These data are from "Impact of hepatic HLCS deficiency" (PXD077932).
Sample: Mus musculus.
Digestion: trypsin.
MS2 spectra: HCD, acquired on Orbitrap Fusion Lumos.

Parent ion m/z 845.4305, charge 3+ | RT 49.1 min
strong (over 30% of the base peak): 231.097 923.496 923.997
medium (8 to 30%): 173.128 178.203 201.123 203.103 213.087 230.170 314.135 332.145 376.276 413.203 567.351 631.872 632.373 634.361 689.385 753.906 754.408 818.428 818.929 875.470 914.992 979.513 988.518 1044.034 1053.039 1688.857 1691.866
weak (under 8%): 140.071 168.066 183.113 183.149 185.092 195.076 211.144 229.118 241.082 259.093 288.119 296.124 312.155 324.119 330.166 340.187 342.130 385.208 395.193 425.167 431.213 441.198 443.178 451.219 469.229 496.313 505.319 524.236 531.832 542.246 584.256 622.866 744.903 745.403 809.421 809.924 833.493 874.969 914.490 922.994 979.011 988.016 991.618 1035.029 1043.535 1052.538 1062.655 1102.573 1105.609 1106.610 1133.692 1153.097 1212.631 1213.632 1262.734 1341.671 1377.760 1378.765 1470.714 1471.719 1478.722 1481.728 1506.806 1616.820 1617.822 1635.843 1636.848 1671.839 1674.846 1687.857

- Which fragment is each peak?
  173.13 internal-TV-28
183.11 internal-TV-18
183.15 internal-PL-28
201.12 internal-TV
203.10 a2
211.14 internal-PL
213.09 b2-18
229.12 internal-VE
230.17 intact tag
231.10 b2
241.08 internal-EE-18
259.09 internal-EE
312.16 internal-ETV-18
314.14 b3-18
330.17 internal-ETV
332.15 b3
340.19 internal-EPL
376.28 y1
413.20 b4-18
431.21 b4
469.23 internal-EEPL
496.31 y4^2
505.32 y2
531.83 y5^2
542.25 b5-18
567.35 y6^2
584.26 internal-PLEED
622.87 y7-18^2
631.87 y7^2
632.37 y7^2 isotope
634.36 y3
689.39 y8^2
744.90 y9-18^2
745.40 y9-18^2 isotope
753.91 y9^2
754.41 y9^2 isotope
809.42 y10-18^2
809.92 y10-18^2 isotope
818.43 y10^2
818.93 y10^2 isotope
874.97 y11^2
875.47 y11^2 isotope
914.49 y12-18^2
923.50 y12^2
979.01 y13-18^2
979.51 y13-17^2
988.02 y13^2
988.52 y13^2 isotope
991.62 y4
1043.54 y14-18^2
1044.03 y14-17^2
1052.54 y14^2
1062.66 y5
1133.69 y6
1262.73 y7
1377.76 y8
1378.77 y8 isotope
1506.81 y9
1635.84 y10
1636.85 y10 isotope

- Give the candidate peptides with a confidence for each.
  TETVEEPLEEDEAAK[TMT6plex]EEK[TMT6plex] (0.99)